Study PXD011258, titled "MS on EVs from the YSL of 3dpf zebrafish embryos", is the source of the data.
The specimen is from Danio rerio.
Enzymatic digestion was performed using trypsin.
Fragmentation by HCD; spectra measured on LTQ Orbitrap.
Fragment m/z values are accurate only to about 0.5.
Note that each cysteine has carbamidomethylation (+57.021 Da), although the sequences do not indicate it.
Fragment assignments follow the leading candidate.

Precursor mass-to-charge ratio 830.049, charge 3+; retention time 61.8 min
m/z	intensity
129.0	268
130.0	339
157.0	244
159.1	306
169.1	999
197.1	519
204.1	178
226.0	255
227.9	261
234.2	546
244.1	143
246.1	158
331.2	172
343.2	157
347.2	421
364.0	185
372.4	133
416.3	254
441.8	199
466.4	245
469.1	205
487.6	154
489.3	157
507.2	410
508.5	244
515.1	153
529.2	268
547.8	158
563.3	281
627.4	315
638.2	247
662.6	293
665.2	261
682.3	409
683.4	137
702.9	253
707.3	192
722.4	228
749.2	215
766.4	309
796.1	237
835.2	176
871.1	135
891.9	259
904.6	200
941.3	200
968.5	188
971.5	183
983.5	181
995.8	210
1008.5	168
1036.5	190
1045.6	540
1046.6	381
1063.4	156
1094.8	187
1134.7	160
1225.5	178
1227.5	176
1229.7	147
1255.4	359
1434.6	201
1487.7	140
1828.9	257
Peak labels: 234.2 (y2 +SK); 347.2 (y3 +L); 507.2 (y4 +C); 638.2 (y5 +M); 766.4 (y6 +Q); 968.5 (y8 +SD); 1255.4 (y11 +SAE); 871.1 (y15²⁺); 995.8 (y17²⁺ +SY); 1045.6 (y18²⁺ +V); 1094.8 (y19²⁺ +V); 904.6 (b8); 129.0 (y1-H2O); 130.0 (y1-NH3); 489.3 (y4-H2O); 749.2 (y6-NH3); 1036.5 (y18-H2O²⁺); 1134.7 (y20-H2O²⁺ or b10)
Proposed peptide: SDPVVSYRETVSAESDQMCLSK
Match confidence: 99%
Mods: only the fixed ones
Chemical formula: C102H166N28O40S2
Calculated mass: 2487.1258 Da
Bond coverage: 12 of 21
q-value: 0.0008
From protein: Elongation factor 2b (eef2b, Q6P3J5)
Location: 573-594
Organism: Danio rerio